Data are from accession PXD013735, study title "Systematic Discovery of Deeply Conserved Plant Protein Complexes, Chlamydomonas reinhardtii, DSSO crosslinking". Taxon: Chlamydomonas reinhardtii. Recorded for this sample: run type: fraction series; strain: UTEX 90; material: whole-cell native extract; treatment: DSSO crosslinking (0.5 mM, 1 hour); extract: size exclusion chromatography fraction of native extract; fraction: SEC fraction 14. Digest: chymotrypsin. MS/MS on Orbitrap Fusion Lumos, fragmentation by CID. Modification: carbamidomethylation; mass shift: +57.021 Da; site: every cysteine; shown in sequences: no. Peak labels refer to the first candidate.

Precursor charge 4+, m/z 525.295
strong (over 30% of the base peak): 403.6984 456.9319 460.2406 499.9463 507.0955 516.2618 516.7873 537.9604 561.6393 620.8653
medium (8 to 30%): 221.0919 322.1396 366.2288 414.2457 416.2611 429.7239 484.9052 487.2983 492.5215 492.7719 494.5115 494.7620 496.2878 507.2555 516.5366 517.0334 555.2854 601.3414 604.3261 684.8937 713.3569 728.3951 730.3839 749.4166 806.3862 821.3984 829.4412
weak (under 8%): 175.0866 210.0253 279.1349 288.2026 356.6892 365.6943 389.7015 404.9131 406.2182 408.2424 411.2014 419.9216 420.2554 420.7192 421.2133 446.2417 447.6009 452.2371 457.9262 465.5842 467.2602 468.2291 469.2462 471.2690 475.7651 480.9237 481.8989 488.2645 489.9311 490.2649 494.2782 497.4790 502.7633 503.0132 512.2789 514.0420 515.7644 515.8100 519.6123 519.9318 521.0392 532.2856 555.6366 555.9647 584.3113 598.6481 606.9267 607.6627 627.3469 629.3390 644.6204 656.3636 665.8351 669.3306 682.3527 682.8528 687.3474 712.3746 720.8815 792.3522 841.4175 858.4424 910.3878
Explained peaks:
m/z 288.20: y2 +RL
m/z 416.26: y3 +Q
m/z 487.30: y4 +A
m/z 601.34: y5 +N
m/z 730.38: y6 +E
m/z 365.69: y6++
m/z 858.44: y7 +Q
m/z 429.72: y7++
m/z 620.87: b10++
m/z 414.25: b10+++
m/z 684.89: b11++ +Q
m/z 456.93: b11+++
m/z 749.42: b12++ +E
m/z 499.95: b12+++
m/z 537.96: b13+++ +N
m/z 561.64: b14+++ +A
m/z 604.33: b15+++ +Q
m/z 656.36: b16+++ +R
m/z 584.31: y5-NH3
m/z 712.37: y6-H2O
m/z 713.36: y6-NH3
m/z 356.69: y6-H2O++
m/z 841.42: y7-NH3
m/z 420.72: y7-H2O++
m/z 421.21: y7-NH3++
m/z 521.04: precursor-NH3++++
Ranked matches: {"RRRNKSLESLQENAQRL": "90%"}
Cleavages seen: 7 of 16
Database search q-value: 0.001
From protein: 60S ribosomal protein L13 (CHLRE_14g630100v5, A8IUV7)
Stretches of unproven order: R1-L10